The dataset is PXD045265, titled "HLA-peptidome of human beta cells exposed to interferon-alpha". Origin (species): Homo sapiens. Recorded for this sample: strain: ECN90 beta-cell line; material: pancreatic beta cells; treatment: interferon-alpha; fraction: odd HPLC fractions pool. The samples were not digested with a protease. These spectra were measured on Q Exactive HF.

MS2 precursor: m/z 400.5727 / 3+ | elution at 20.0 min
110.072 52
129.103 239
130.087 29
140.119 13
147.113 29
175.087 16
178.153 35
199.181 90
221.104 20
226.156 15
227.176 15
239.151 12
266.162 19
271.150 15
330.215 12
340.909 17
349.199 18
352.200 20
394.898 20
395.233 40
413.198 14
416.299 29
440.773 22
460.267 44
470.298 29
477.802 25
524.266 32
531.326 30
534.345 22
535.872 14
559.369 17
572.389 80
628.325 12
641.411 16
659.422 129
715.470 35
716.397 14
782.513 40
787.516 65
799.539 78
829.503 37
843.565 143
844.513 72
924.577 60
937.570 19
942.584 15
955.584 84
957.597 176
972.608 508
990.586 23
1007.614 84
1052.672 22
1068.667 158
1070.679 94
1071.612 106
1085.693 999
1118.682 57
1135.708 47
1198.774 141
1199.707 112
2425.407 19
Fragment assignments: 110.072: H immonium; 129.103: y(1)-H2O+; 130.087: y(1)-NH3+; 147.113: y(1)+; 271.150: b(4)++; 330.215: y(6)++; 349.199: b(3)-CH4SO+; 394.898: parent-NH3+++; 413.198: b(3)+; 416.299: y(3)+; 524.266: b(4)-NH3+; 572.389: y(5)+; 628.325: b(5)+; 641.411: y(6)-H2O+; 659.422: y(6)+; 787.516: y(7)+; 924.577: y(8)+; 1007.614: y(9)-CH4SO+; 1071.612: y(9)+; 1199.707: parent+
Proposed sequence: KM(ox)HKSGVLRK (confidence 99%)
Modified residues: oxidation on M2 | Elemental formula: C51H94N18O13S | Backbone bonds with an ion: 7 of 9 | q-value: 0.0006 | Species: Homo sapiens | Residues whose order the peaks leave open: G6-V7, L8-R9